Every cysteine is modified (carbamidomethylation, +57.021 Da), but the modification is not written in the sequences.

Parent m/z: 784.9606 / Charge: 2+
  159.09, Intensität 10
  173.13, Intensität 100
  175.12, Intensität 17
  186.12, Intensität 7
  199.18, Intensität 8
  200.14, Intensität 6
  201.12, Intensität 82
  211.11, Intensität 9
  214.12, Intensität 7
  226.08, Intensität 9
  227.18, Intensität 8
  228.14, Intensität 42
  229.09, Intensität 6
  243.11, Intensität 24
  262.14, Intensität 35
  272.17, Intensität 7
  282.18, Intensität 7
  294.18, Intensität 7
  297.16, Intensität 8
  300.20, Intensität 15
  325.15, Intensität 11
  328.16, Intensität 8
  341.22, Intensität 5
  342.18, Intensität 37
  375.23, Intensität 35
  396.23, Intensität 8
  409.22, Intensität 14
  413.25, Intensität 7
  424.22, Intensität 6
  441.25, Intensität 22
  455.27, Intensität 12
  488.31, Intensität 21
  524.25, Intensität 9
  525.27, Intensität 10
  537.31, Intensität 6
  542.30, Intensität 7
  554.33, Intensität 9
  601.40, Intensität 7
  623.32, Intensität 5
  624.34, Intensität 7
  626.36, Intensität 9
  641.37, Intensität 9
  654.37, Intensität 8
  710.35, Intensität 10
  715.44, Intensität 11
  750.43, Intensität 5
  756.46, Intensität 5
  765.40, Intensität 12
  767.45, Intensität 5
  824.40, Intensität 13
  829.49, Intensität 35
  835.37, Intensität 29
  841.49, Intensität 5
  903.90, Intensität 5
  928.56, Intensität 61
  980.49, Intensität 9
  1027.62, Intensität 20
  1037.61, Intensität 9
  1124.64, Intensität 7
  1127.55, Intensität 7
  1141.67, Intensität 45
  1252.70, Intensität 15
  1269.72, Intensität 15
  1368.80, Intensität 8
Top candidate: SIVQNVVNNLIIDK (almost certain, 99%)
PTMs: none
Theoretical neutral mass: 1567.8934 Da
Precursor error: +8.5 ppm
Backbone bonds with an ion: 11 of 13
Neutral mass: 1567.907 Da
Termini: one end was not made by the enzyme
Order not fixed by the main ion series: S1-I2, D13-K14
Identified fragments:
| m/z | ion |
|---|---|
| 173.13 | a2 |
| 186.12 | internal-NV-CO |
| 199.18 | internal-LI-CO |
| 200.14 | internal-VQ-CO |
| 201.12 | b2 |
| 214.12 | internal-NV |
| 227.18 | internal-LI |
| 228.14 | internal-VQ |
| 229.09 | internal-NN |
| 243.11 | internal-QN |
| 262.14 | y2 |
| 282.18 | b3-H2O |
| 300.20 | b3 |
| 328.16 | internal-VNN |
| 341.22 | internal-IVQ |
| 342.18 | internal-VQN |
| 375.23 | y3 |
| 441.25 | internal-VQNV |
| 455.27 | internal-IVQN |
| 488.31 | y4 |
| 525.27 | b5-NH3 |
| 542.30 | b5 |
| 601.40 | y5 |
| 624.34 | b6-NH3 |
| 626.36 | y11-H2O++ |
| 641.37 | b6 |
| 715.44 | y6 |
| 829.49 | y7 |
| 928.56 | y8 |
| 1027.62 | y9 |
| 1124.64 | y10-NH3 |
| 1141.67 | y10 |
| 1252.70 | y11-NH3 |
| 1269.72 | y11 |
| 1368.80 | y12 |

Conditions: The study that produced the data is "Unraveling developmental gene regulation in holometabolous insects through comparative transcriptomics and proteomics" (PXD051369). Source species: Bombyx mori. Recorded for this sample: material: whole animal; time: egg, freshly laid (white); stage: egg. The protease used was trypsin. The fragmentation method was HCD, and the measurements were made on Orbitrap Exploris 480.